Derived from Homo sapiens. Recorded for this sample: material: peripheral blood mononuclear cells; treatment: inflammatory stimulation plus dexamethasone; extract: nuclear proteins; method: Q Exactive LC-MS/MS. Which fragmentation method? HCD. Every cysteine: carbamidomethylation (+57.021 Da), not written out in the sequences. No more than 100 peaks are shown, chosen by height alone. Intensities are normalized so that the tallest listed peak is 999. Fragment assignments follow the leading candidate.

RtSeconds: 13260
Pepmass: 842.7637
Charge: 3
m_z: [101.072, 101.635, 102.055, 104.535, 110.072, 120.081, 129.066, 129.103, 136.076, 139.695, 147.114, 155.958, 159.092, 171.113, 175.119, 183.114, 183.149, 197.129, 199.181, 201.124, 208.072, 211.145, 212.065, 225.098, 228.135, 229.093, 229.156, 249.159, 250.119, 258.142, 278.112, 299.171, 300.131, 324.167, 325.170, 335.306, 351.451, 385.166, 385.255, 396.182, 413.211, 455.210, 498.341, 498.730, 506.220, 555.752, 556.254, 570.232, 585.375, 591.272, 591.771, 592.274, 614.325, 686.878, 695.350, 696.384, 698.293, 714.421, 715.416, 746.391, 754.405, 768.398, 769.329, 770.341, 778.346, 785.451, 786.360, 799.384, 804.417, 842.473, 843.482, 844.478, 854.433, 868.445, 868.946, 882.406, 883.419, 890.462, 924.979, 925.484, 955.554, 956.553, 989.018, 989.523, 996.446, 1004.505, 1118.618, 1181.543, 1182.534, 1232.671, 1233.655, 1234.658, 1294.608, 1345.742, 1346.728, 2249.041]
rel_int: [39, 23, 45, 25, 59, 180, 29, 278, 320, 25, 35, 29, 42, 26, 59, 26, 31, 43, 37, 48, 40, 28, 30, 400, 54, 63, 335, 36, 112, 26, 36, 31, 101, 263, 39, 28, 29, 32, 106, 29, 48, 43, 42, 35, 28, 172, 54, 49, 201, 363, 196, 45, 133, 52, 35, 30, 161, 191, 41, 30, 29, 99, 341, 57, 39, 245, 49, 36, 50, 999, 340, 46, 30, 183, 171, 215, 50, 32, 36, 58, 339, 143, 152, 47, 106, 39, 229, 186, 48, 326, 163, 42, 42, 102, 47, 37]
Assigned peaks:
y2+ +PL: 229.156
y3+ +R: 385.255
y4+ +L: 498.341
y5+ +S: 585.375
y6+ +E: 714.421
y7+ +A: 785.451
y9+ +LG: 955.554
y10+ +Y: 1118.618
y11+ +N: 1232.671
y12+ +I: 1345.742
b2+ +SH: 225.098
b3+ +V: 324.167
b4+ +M: 455.210
b5+ +D: 570.232
b6+ +Q: 698.293
b7+ +A: 769.329
b7++: 385.166
b8+ +I: 882.406
b9+ +N: 996.446
b9++: 498.730
b10++ +N: 555.752
b11+ +A: 1181.543
b11++: 591.272
b12+ +I: 1294.608
b14++ +NY: 786.360
y2-H2O+: 211.145
int GA: 129.066
int LG: 171.113
int SL-H2O: 183.114
int SL: 201.124
int IN: 228.135
int NN: 229.093
int NY-CO: 250.119
int NY: 278.112
int AIN: 299.171
int NNA: 300.131
int AINN: 413.211
Q immonium: 101.072
E immonium: 102.055
H immonium: 110.072
Y immonium: 136.076
b3+ isotope: 325.170
b10++ isotope: 556.254
b11++ isotope: 591.771
b11++ 2nd isotope: 592.274
y9+ isotope: 956.553
Match: SHVMDQAINNAINYLGAESLRPL (99%)
Molecular formula: C109H176N32O35S
Calculated mass: 2525.2697 Da
Mass error: -0.2 ppm
Bonds covered: 19 of 22
Protein's organism: Homo sapiens
Order taken from the database: S1-H2, L15-G16, P22-L23